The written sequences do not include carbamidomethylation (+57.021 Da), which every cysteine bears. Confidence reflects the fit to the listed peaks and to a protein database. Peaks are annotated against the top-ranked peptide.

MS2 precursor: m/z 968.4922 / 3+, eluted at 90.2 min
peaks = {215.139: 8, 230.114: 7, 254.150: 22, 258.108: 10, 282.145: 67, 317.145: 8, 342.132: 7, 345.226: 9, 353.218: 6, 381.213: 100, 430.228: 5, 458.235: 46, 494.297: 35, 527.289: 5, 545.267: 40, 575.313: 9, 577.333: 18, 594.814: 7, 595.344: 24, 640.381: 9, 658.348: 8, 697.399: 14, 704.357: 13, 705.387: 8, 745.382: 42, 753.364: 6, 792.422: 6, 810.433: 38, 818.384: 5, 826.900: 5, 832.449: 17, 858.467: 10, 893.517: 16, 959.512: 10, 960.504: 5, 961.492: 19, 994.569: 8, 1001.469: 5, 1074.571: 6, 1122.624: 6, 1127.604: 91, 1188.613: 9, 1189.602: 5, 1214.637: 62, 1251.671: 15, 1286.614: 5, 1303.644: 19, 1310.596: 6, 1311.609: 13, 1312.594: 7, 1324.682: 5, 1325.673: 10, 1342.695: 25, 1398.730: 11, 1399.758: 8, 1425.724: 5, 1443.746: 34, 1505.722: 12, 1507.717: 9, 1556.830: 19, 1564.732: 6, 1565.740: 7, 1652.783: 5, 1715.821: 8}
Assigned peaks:
- y3+ +GLR, 345.226
- y5+ +TE, 575.313
- y6+ +E, 704.357
- y7+ +K, 832.449
- y8+ +E, 961.492
- y9+ +L, 1074.571
- y10+ +N, 1188.613
- y10++, 594.814
- y11+ +D, 1303.644
- y12+ +W[Oxidation], 1505.722
- y12++, 753.364
- y13+ +F, 1652.783
- y13++, 826.900
- b4+, 527.289
- b5+ +L, 640.381
- b6+ +G, 697.399
- b8+ +PV, 893.517
- b9+ +T, 994.569
- b10+ +Q, 1122.624
- b11+ +E, 1251.671
- b12+ +F, 1398.730
- b14+ +W[Oxidation]D, 1715.821
- y11-NH3+, 1286.614
- y13-NH3++, 818.384
- internal GPV, 254.150
Proposed peptide: LREQLGPVTQEFW[Oxidation]DNLEKETEGLR (confidence 0.90)
Molecular formula: C127H199N35O43 | Theoretical neutral mass: 2902.4461 Da | Mass error: +3.0 ppm | Share of listed intensity explained: 24% | Bonds covered: 16 of 23 | Precursor neutral mass: 2902.455 Da

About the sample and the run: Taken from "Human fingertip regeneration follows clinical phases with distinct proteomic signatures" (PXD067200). Sample source (organism): Homo sapiens. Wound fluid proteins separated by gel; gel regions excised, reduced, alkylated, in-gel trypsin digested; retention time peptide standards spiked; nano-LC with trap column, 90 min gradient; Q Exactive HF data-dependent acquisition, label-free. Recorded for this sample: material: wound fluid; clinical group: fingertip amputation wound; treatment: silicone finger cap. Digestion: trypsin. Recorded on Q Exactive HF.